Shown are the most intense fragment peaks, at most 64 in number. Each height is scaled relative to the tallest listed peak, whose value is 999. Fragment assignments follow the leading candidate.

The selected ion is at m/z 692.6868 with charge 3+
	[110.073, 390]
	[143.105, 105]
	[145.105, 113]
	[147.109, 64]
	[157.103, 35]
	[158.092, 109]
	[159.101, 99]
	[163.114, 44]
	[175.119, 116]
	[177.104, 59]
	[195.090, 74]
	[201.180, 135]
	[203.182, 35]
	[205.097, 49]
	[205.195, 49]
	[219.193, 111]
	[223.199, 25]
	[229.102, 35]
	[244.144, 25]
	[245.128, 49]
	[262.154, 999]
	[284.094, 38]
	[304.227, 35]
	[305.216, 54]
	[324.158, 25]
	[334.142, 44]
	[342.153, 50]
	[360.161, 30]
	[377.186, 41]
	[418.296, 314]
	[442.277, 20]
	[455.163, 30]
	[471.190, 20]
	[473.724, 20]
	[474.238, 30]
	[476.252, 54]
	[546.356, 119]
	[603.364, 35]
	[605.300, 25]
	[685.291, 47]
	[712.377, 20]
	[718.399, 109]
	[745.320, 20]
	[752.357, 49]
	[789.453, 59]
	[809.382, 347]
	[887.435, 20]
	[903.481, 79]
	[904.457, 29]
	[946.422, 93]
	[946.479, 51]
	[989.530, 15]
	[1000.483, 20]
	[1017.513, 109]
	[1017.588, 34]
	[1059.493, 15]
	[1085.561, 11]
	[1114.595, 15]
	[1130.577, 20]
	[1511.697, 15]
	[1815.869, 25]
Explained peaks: 175.12 [y1 +R] | 262.15 [y2 +S] | 476.25 [y4 +VD] | 605.30 [y5 +E] | 752.36 [y6 +F] | 809.38 [y7 +G] | 946.42 [y8 +H] | 473.72 [y8++] | 418.30 [b1 +(+304.21)-L] | 546.36 [b2 +Q] | 718.40 [b4 +GD] | 789.45 [b5 +A] | 903.48 [b6 +N] | 1017.51 [b7 +N] | 158.09 [y1-NH3] | 244.14 [y2-H2O] | 245.13 [y2-NH3] | 1000.48 [b7-NH3] | 989.53 [a7] | 177.10 [internal GF-CO] | 195.09 [internal HG] | 205.10 [internal GF] | 334.14 [internal GFE] | 110.07 [H immonium]
Peptide call: (+304.21)-LQGDANNLHGFEVDSR, 99%
Molecular formula: C81[13C]7H138N27[15N]O30; Calculated mass: 2075.0339 Da; Precursor mass error: +2.3 ppm; Bond coverage: 13 of 15; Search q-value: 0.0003; Taxon: Homo sapiens; Neutral mass: 2075.039 Da; Residues the ladder does not order: G3-D4, V13-D14

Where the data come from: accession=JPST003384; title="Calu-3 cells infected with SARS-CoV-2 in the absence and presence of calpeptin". The sample comes from Homo sapiens. Conditions of this sample: strain: Calu-3; material: cells. Enzyme used for proteolysis: trypsin. The mass spectrometer used for acquisition was TripleTOF 5600.